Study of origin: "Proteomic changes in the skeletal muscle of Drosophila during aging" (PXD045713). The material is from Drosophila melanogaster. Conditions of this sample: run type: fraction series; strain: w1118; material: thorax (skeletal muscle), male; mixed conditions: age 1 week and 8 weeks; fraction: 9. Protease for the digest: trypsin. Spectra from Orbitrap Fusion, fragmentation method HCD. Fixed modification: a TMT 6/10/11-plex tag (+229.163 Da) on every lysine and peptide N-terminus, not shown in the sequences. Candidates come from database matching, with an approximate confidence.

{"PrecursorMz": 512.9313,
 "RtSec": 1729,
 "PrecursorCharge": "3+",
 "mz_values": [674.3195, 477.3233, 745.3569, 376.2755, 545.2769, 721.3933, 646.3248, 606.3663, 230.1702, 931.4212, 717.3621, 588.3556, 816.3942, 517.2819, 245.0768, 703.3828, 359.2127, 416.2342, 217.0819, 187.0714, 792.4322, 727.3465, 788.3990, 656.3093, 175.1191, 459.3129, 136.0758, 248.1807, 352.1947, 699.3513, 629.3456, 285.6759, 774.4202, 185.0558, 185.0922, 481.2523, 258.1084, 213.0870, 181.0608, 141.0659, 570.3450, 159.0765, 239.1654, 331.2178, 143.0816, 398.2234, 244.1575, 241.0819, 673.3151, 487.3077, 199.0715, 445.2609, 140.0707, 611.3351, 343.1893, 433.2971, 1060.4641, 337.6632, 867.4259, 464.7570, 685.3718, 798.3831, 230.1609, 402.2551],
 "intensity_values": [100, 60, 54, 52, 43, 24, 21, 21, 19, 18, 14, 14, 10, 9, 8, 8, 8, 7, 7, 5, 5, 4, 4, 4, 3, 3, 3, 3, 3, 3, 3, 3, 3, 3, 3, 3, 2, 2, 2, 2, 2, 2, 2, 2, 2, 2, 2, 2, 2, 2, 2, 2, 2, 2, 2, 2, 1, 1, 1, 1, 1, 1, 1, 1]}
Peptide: EGEEAADETK, probability 99%
Calculated monoisotopic mass: 1535.7721 Da | Mass error: -0.0 ppm | Backbone bonds with an ion: 9 of 9 | Observed mass: 1535.772 Da | Order not shown by the fragments: none
Annotated peaks: internal AA (143.08), internal GE-CO (159.08), internal GE (187.07), internal DE-CO (217.08), y2-H2O(2+) (230.16), cleaved tag (230.17), y2(2+) (239.17), internal DE (245.08), internal AAD (258.11), a1 (331.22), y4-H2O(2+) (352.19), b1 (359.21), y1 (376.28), b2-H2O (398.22), b2 (416.23), y2-H2O (459.31), y2 (477.32), a3 (517.28), b3 (545.28), y3-H2O (588.36), y3 (606.37), a4 (646.32), b4-H2O (656.31), b4 (674.32), y4-H2O (703.38), a5 (717.36), y4 (721.39), b5-H2O (727.35), b5 (745.36), y5-H2O (774.42), a6 (788.40), y5 (792.43), b6-H2O (798.38), b6 (816.39), b7 (931.42), b8 (1060.46)